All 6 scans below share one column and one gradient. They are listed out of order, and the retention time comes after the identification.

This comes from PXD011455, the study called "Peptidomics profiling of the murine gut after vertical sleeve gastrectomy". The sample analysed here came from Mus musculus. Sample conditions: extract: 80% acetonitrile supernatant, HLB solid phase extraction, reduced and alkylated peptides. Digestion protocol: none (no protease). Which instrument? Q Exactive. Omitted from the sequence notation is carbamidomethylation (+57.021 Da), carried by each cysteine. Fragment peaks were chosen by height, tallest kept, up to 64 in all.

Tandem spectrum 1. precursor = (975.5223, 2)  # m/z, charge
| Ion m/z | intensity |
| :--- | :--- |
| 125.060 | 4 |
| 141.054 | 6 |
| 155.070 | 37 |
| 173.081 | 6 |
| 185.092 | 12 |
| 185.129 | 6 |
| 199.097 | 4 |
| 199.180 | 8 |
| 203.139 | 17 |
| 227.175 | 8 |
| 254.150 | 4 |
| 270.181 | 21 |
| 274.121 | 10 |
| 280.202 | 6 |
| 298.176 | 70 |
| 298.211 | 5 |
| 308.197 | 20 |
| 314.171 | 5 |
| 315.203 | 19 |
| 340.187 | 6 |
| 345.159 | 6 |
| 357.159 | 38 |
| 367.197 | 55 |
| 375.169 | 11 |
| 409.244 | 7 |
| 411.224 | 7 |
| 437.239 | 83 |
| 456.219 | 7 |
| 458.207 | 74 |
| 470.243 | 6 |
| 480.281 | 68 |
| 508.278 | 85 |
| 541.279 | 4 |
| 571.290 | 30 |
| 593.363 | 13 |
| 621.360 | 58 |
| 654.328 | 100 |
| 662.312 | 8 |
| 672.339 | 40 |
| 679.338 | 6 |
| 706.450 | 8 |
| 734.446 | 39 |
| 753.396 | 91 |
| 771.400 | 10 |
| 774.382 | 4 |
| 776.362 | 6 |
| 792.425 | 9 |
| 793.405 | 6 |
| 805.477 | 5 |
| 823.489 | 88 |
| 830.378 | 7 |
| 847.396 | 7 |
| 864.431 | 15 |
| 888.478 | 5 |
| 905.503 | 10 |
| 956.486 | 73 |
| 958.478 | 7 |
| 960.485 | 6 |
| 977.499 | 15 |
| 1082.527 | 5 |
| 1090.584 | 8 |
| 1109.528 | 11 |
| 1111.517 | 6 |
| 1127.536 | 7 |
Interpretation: (+42.01)-AALCLTVNAGNPPLEALLA (confidence 99%)
Peak identities:
| m/z | ion |
|---|---|
| 203.139 | y2 |
| 823.489 | y8 |
| 185.092 | b2 |
| 298.176 | b3 |
| 458.207 | b4 |
| 571.290 | b5 |
| 672.339 | b6 |
| 771.400 | b7 |
| 956.486 | b9 |
| 1127.536 | b11 |
| 185.129 | y2-H2O |
| 298.211 | y3-H2O |
| 805.477 | y8-H2O |
| 654.328 | b6-H2O |
| 753.396 | b7-H2O |
| 1109.528 | b11-H2O |
| 270.181 | a3 |
| 199.180 | internal LL-CO |
| 227.175 | internal LL |
| 274.121 | internal LC |
| 308.197 | internal PPL |
| 314.171 | internal LEA |
| 340.187 | internal PLE |
| 345.159 | internal ALC |
| 357.159 | internal CLT-H2O |
| 375.169 | internal CLT |
| 411.224 | internal PLEA |
| 437.239 | internal PPLE |
| 508.278 | internal PPLEA |
| 621.360 | internal PPLEAL |
RT: 94.7 min

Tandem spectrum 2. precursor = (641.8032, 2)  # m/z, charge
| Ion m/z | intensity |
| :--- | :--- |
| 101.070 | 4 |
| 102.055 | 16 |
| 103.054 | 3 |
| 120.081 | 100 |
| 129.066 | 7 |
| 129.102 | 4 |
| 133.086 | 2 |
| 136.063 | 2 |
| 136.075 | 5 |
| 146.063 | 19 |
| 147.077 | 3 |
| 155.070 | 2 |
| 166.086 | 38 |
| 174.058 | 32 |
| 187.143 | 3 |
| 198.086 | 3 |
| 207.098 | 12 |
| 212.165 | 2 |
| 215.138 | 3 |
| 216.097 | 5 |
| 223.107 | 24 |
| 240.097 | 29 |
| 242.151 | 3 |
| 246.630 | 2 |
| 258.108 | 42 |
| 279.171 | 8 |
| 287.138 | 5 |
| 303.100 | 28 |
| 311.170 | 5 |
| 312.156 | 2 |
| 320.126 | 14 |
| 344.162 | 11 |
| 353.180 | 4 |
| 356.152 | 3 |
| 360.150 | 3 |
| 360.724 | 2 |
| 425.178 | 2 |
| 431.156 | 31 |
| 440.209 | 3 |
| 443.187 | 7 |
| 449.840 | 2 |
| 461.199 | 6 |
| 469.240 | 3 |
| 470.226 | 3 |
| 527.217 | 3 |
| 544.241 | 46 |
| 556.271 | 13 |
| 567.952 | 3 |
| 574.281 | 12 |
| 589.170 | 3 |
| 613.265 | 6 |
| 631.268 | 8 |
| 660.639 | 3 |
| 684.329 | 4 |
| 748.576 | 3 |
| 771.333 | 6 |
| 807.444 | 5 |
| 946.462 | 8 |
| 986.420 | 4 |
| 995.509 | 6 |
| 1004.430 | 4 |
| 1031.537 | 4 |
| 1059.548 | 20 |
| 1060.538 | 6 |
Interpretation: (+42.01)-MEQLSSANTLF (confidence 99%)
Peak identities:
| m/z | ion |
|---|---|
| 166.086 | y1 |
| 279.171 | y2 |
| 174.058 | b1 |
| 303.100 | b2 |
| 431.156 | b3 |
| 544.241 | b4 |
| 631.268 | b5 |
| 1004.430 | b9 |
| 527.217 | b4-NH3 |
| 613.265 | b5-H2O |
| 771.333 | b7-H2O |
| 986.420 | b9-H2O |
| 146.063 | a1 |
| 187.143 | internal TL-CO |
| 198.086 | internal NT-H2O |
| 215.138 | internal TL |
| 216.097 | internal NT |
| 240.097 | internal EQ-H2O |
| 242.151 | internal QL |
| 258.108 | internal EQ |
| 360.150 | internal SSAN |
| 101.070 | imm Q |
| 102.055 | imm E |
| 120.081 | imm F |
RT: 86.7 min

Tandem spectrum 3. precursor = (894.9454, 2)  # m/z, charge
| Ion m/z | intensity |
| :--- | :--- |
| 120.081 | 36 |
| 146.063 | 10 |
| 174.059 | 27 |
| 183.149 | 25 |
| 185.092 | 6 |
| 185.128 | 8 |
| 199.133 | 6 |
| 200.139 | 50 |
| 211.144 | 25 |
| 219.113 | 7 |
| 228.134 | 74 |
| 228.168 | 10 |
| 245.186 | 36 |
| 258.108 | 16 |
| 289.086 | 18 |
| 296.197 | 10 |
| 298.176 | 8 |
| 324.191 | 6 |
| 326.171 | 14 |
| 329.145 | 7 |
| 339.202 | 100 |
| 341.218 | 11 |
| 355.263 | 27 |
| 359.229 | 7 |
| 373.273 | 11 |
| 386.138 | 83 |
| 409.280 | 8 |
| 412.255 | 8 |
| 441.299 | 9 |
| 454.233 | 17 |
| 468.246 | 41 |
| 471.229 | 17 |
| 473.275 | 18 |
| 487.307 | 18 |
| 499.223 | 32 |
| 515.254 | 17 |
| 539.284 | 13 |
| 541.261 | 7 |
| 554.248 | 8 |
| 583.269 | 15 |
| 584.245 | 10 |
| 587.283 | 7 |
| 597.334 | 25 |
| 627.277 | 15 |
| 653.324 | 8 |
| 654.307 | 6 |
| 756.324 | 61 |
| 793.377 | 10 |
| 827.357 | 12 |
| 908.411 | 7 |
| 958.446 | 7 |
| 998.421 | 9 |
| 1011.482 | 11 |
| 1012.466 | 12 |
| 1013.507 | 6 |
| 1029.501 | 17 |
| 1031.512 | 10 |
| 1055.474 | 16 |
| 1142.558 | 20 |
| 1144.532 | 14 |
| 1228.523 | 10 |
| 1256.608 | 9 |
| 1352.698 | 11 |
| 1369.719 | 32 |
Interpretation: (+42.01)-MDPLQEANGTFALNLL (confidence 99%)
Peak identities:
| m/z | ion |
|---|---|
| 245.186 | y2 |
| 359.229 | y3 |
| 174.059 | b1 |
| 289.086 | b2 |
| 386.138 | b3 |
| 499.223 | b4 |
| 627.277 | b5 |
| 756.324 | b6 |
| 827.357 | b7 |
| 998.421 | b9 |
| 341.218 | y3-H2O |
| 1228.523 | b11-H2O |
| 146.063 | a1 |
| 471.229 | a4 |
| 326.171 | internal DPL |
| 329.145 | internal QEA |
| 339.202 | internal PLQ |
| 412.255 | internal ALNL |
| 454.233 | internal DPLQ |
| 468.246 | internal PLQE |
| 539.284 | internal PLQEA |
| 653.324 | internal PLQEAN |
| 120.081 | imm F |
RT: 95.2 min

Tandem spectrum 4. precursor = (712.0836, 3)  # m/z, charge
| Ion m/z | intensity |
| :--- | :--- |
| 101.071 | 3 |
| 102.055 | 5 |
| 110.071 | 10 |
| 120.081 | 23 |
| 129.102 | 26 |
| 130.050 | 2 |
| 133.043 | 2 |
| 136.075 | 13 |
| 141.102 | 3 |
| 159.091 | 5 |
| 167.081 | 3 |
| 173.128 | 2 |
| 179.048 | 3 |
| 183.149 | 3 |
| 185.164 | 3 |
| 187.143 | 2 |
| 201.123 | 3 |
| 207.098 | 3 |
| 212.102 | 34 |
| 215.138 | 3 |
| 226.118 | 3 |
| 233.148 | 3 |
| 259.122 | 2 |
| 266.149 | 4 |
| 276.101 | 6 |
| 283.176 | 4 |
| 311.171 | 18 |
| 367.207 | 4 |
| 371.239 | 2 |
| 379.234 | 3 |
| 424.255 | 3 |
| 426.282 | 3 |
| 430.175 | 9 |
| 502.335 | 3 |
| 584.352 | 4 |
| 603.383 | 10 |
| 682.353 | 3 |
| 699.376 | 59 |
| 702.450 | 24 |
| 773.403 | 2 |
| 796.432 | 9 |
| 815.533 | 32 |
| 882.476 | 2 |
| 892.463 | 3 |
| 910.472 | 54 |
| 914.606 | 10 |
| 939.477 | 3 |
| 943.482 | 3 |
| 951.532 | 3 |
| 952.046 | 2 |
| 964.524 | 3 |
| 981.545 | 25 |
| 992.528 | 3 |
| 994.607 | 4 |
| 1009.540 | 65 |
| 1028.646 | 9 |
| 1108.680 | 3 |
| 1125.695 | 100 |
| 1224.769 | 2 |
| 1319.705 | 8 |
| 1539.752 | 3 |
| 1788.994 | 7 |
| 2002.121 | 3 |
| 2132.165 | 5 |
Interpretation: RVAVSADPNVPNVIVTRLTL (confidence 99%)
Peak identities:
| m/z | ion |
|---|---|
| 233.148 | y2 |
| 502.335 | y4 |
| 603.383 | y5 |
| 702.450 | y6 |
| 815.533 | y7 |
| 914.606 | y8 |
| 1028.646 | y9 |
| 1125.695 | y10 |
| 1224.769 | y11 |
| 426.282 | b4 |
| 584.352 | b6 |
| 699.376 | b7 |
| 796.432 | b8 |
| 910.472 | b9 |
| 1009.540 | b10 |
| 1319.705 | b13 |
| 1788.994 | b17 |
| 215.138 | y2-H2O |
| 1108.680 | y10-NH3 |
| 120.081 | b2-NH3^2+ |
| 682.353 | b7-NH3 |
| 892.463 | b9-H2O |
| 882.476 | a9 |
| 981.545 | a10 |
| 173.128 | internal VT-CO |
| 201.123 | internal VT |
| 212.102 | internal PN |
| 311.171 | internal PNV |
| 371.239 | internal TRL |
| 424.255 | internal PNVI |
RT: 58.3 min

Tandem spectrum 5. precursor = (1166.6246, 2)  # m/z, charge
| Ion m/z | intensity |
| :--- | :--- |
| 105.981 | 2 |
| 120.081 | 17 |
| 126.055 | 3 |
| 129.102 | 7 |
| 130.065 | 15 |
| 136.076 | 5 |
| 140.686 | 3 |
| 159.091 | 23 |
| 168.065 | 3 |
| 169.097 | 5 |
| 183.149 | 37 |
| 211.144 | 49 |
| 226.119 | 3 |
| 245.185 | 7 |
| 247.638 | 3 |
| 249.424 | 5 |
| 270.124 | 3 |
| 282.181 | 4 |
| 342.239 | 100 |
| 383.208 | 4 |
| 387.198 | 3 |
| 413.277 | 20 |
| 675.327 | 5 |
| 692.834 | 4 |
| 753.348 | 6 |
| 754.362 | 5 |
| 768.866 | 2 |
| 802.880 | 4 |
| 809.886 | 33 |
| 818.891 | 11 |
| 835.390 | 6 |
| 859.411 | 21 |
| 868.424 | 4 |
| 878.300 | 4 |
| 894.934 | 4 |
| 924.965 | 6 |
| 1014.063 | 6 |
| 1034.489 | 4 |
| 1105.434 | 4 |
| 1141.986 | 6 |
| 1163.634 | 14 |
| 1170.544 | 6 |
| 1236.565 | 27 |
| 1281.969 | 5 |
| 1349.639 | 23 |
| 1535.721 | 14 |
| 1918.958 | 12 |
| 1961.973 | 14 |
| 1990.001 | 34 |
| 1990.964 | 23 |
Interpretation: LSFDESRAQMALWTVLAAPLL (confidence 99%)
Peak identities:
| m/z | ion |
|---|---|
| 245.185 | y2 |
| 342.239 | y3 |
| 413.277 | y4 |
| 835.390 | b7 |
| 1034.489 | b9 |
| 1236.565 | b11 |
| 1349.639 | b12 |
| 675.327 | b12^2+ |
| 1535.721 | b13 |
| 818.891 | b14^2+ |
| 868.424 | b15^2+ |
| 924.965 | b16^2+ |
| 809.886 | b14-H2O^2+ |
| 859.411 | b15-H2O^2+ |
| 169.097 | internal AP |
| 183.149 | internal PL-CO |
| 211.144 | internal PL |
| 282.181 | internal APL |
| 120.081 | imm F |
| 159.091 | imm W |
RT: 91.3 min

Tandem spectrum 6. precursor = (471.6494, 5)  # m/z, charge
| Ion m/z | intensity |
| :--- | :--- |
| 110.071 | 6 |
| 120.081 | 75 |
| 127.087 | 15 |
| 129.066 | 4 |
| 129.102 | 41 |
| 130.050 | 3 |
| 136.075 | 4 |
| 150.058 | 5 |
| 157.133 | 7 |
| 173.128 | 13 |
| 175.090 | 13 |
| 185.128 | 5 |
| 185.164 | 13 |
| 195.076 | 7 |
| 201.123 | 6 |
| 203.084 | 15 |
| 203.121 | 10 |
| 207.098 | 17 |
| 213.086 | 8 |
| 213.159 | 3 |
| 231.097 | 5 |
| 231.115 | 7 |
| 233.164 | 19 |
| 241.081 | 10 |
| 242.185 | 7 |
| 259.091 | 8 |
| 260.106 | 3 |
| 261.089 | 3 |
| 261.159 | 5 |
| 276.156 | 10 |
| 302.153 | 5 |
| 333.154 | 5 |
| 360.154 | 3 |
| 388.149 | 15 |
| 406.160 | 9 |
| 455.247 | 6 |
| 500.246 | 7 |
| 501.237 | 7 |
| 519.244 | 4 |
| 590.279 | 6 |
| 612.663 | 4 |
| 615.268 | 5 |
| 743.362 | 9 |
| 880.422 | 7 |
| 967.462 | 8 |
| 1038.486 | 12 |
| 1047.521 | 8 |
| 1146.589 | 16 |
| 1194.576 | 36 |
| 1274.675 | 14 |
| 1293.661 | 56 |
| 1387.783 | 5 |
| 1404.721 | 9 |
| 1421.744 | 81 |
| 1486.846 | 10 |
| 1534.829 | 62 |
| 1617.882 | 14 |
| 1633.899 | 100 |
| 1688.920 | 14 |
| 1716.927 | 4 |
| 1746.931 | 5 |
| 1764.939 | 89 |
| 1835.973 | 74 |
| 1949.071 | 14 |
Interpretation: EEFLAMVIKVGVASHKDSHKE (confidence 99%)
Peak identities:
| m/z | ion |
|---|---|
| 276.156 | y2 |
| 500.246 | y4 |
| 615.268 | y5 |
| 743.362 | y6 |
| 880.422 | y7 |
| 967.462 | y8 |
| 1038.486 | y9 |
| 1194.576 | y11 |
| 1293.661 | y12 |
| 1421.744 | y13 |
| 1534.829 | y14 |
| 1633.899 | y15 |
| 1764.939 | y16 |
| 1835.973 | y17 |
| 612.663 | y17^3+ |
| 1949.071 | y18 |
| 259.091 | b2 |
| 406.160 | b3 |
| 519.244 | b4 |
| 590.279 | b5 |
| 130.050 | y1-H2O |
| 1404.721 | y13-NH3 |
| 1746.931 | y16-H2O |
| 241.081 | b2-H2O |
| 388.149 | b3-H2O |
| 501.237 | b4-H2O |
| 231.097 | a2 |
| 157.133 | internal LA-CO |
| 175.090 | internal AM-CO |
| 185.128 | internal LA |
| 185.164 | internal VI-CO |
| 203.084 | internal AM |
| 203.121 | internal MV-CO |
| 213.159 | internal VI |
| 231.115 | internal MV |
| 233.164 | internal FL-CO |
| 242.185 | internal IK |
| 261.159 | internal FL |
| 302.153 | internal AMV |
| 110.071 | imm H |
| 120.081 | imm F |
RT: 47.7 min